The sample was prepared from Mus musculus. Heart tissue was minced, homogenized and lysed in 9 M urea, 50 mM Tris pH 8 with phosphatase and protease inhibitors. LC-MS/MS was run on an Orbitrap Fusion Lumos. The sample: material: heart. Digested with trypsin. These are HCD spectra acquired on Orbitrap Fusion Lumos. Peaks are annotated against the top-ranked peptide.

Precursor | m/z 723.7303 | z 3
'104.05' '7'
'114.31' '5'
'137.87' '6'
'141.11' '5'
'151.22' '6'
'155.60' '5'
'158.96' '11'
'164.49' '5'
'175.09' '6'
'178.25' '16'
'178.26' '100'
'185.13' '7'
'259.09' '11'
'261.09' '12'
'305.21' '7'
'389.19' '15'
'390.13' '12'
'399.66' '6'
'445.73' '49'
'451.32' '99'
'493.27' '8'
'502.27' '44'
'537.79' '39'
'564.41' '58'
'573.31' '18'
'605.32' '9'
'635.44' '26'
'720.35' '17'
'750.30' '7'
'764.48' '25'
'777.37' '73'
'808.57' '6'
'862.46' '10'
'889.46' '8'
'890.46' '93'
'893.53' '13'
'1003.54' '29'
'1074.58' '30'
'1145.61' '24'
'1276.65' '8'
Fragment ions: 451.32 is y1, 564.41 is y2, 635.44 is y3, 764.48 is y4, 893.53 is y5, 605.32 is b4, 720.35 is b5, 777.37 is b6, 890.46 is b7, 1003.54 is b8, 1074.58 is b9, 1145.61 is b10, 1276.65 is b11, 862.46 is a7, 185.13 is internal-LA, 259.09 is internal-EE, 261.09 is internal-ME, 390.13 is internal-MEE, 104.05 is immonium M, 305.21 is whole tag
Possible sequences:
- (tmtpro)-GEGGN(deam)GLLAAMEEAIK(tmtpro) | 0.98
Molecular formula: C81[13C]14H159N19[15N]4O31S
Theoretical neutral mass: 2168.1644 Da
Precursor mass error: +2.1 ppm
Matched intensity: 61%
Bond coverage: 12 of 15
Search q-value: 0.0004
Protein: Ryanodine receptor 2 (Ryr2, E9Q401)
Location: 2336-2351
Taxon: Mus musculus
Observed mass: 2168.169 Da